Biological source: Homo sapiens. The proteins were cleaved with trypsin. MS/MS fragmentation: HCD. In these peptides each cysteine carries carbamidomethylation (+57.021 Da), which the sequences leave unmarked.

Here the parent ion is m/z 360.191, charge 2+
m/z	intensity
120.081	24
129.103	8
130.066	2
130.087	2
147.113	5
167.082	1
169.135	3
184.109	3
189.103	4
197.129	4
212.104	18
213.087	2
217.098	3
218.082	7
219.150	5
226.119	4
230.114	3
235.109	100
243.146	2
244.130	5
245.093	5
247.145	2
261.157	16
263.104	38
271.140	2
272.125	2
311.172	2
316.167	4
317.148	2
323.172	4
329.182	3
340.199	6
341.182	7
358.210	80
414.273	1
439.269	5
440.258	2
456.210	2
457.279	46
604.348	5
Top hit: N(deam)FVPNK
Est. probability: 0.99
Also possible: none in contention
Modified residues: deamidation on N1
Chemical formula: C33H50N8O10
Calculated mass: 718.3650 Da
Matched intensity: 89%
Cleavages seen: 5 of 5
Taxon: Homo sapiens
Neutral mass: 718.367 Da
Order taken from the database: none
Assigned peaks:
| m/z | ion |
|---|---|
| 235.109 | a2 |
| 358.210 | y3 |
| 457.279 | y4 |
| 263.104 | b2 |
| 120.081 | imm F |
| 212.104 | int(PN) |
| 261.157 | y2 |
| 129.103 | y1-18 |
| 341.182 | y3-17 |
| 340.199 | y3-18 |
| 245.093 | b2-18 |
| 439.269 | y4-18 |
| 604.348 | y5 |
| 244.130 | y2-17 |
| 219.150 | int(FV-28) |
| 147.113 | y1 |
| 197.129 | int(VP) |
| 169.135 | int(VP-28) |
| 184.109 | int(PN-28) |
| 311.172 | int(VPN) |
| 130.087 | y1-17 |
| 243.146 | y2-18 |
| 247.145 | int(FV) |